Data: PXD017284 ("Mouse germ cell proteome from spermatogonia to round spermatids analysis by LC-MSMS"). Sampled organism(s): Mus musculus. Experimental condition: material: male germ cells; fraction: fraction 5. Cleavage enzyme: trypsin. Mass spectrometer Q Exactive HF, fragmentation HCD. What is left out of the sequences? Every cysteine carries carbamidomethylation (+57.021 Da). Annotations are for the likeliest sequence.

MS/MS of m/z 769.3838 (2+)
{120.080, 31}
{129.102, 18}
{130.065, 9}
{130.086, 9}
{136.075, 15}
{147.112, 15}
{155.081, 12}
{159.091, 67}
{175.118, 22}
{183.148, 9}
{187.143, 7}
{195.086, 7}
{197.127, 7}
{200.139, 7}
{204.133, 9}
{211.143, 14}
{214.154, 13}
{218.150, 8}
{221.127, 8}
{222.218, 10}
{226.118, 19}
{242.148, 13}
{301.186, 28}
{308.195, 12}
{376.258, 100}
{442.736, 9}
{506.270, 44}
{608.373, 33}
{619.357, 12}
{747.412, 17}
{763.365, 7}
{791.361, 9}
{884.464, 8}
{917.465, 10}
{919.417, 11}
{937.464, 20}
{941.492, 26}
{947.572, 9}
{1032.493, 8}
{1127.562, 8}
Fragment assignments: y1 = 175.118 | y4 = 506.270 | y5 = 619.357 | y6 = 747.412 | y7 = 884.464 | y7++ = 442.736 | y8 = 941.492 | y9 = 1127.562 | b6 = 791.361 | b7 = 919.417 | b8 = 1032.493 | a2 = 197.127 | a6 = 763.365 | immonium Y = 136.075 | immonium W = 159.091
Top hit: (-17.03)-QLWWGHQIPAYR [near certain, 99%]
Modified residues: cyclisation to pyroglutamate on the N-terminus; Monoisotopic mass: 1536.7626 Da; Bonds covered: 7 of 11; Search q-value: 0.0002; Organism: Mus musculus; Order not shown by the fragments: Q1-W3, P9-Y11